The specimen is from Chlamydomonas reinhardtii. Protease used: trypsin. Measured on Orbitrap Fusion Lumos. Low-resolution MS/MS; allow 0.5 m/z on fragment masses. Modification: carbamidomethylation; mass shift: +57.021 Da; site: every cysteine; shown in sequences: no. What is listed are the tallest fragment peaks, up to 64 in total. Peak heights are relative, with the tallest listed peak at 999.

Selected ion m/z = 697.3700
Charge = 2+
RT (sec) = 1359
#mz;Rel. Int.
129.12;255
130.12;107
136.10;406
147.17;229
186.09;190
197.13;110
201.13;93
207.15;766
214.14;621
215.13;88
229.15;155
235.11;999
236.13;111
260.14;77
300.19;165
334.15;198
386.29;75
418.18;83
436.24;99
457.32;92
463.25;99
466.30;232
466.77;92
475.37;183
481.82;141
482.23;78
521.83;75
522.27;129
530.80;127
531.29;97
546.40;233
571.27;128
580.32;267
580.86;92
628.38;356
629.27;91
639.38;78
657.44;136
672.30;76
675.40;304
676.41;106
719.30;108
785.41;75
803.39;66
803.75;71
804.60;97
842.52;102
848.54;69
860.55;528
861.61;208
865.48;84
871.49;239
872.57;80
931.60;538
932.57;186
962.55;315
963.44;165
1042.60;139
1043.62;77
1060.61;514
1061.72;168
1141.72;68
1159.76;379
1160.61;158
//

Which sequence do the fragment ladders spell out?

Precursor m/z = 697.3700, charge = 2+, neutral mass = 1392.725 Da.

Take water plus a proton (19.018) as the start and read the y series from the C-terminus:
y1 147.17: +128.15 = K/Q
y2 260.14: +112.97 = L/I
y4 418.18: +158.04 = a gap (could be A + S, or G + T, in either order)
y5 475.37: +57.19 = G
y6 546.40: +71.03 = A
y7 675.40: +129.00 = E
y8 803.39: +127.99 = K/Q
y9 860.55: +57.16 = G
y10 931.60: +71.05 = A
y11 1060.61: +129.01 = E
y12 1159.76: +99.15 = V
Mass difference, last y ion to MH+: 233.97 = a gap (could be A + Y, or F + S, or H + P, or M(+15.99) + S, in either order)

From a start of one proton (1.007), the b ions read from the N-terminal end:
b2 235.11: +234.10 = a gap (could be A + Y, or F + S, or H + P, or M(+15.99) + S, in either order)
b3 334.15: +99.04 = V
b4 463.25: +129.10 = E
b ion 719.30: +256.05 = a gap consistent with K/Q + K/Q
b ion 848.54: +129.24 = E

That gives [gap 234.10]VEAG(K/Q)EAG[gap 158.04]L(K/Q); these steps do not settle the rest. Mass does not tell L from I, so L stands for either.

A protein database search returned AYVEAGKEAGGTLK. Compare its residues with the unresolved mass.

AY weighs 234.100, for the gap of 234.10.
GT weighs 158.069, for the gap of 158.04.
The whole peptide comes to 1392.725 Da, against 1392.725 measured.

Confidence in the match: 99%
Fragment assignments: b2 (235.11), a2 (207.15), y10 (931.60), y9 (860.55), y11 (1060.61), immonium Y (136.10), y12 (1159.76), y7 (675.40), y12^2+ (580.32), y1-18 (129.12), y6 (546.40), y10^2+ (466.30), y1 (147.17), y9 isotope (861.61), b3 (334.15), y10 isotope (932.57), y5 (475.37), y11 isotope (1061.72), y12 isotope (1160.61), y11-18 (1042.60), y7-18 (657.44), y11^2+ (530.80), b7 (719.30), y7 isotope (676.41), y9-18 (842.52), b4 (463.25), y5-18 or y10-18^2+ (457.32), y4 (418.18), y2 (260.14), y8-18 (785.41), y11-18^2+ (521.83), b8 (848.54), y12-18 (1141.72), y8 (803.39)